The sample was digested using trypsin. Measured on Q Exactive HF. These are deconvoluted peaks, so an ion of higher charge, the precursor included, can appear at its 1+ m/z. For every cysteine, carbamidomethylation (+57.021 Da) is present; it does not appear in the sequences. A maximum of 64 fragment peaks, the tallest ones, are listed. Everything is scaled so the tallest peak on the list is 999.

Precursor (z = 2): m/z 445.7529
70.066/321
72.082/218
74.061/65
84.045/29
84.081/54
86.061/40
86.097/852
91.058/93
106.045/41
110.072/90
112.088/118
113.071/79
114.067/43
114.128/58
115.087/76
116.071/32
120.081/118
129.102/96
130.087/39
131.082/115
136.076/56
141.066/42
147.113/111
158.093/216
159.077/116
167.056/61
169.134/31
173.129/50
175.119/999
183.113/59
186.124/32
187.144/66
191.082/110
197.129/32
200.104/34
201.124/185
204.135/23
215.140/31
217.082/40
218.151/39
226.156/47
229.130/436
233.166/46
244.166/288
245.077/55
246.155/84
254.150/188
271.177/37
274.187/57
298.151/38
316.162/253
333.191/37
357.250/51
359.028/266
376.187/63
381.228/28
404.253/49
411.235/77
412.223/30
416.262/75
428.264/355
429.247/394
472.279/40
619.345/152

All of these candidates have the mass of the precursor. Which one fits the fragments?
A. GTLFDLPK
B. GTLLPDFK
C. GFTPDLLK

Best fit: A
Counting the matched b and y ions gives 6 for A, 3 for B and 1 for C.

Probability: 99%
Marked peaks: 147.113 (y1), 244.166 (y2), 357.250 (y3), 472.279 (y4), 619.345 (y5), 159.077 (b2), 129.102 (y1-H2O), 130.087 (y1-NH3), 226.156 (y2-H2O), 141.066 (b2-H2O), 254.150 (b3-H2O), 131.082 (a2), 376.187 (int(LFD)), 70.066 (imm(P)), 74.061 (imm(T)), 84.081 (imm(K-NH3)), 86.097 (imm(L/I)), 120.081 (imm(F))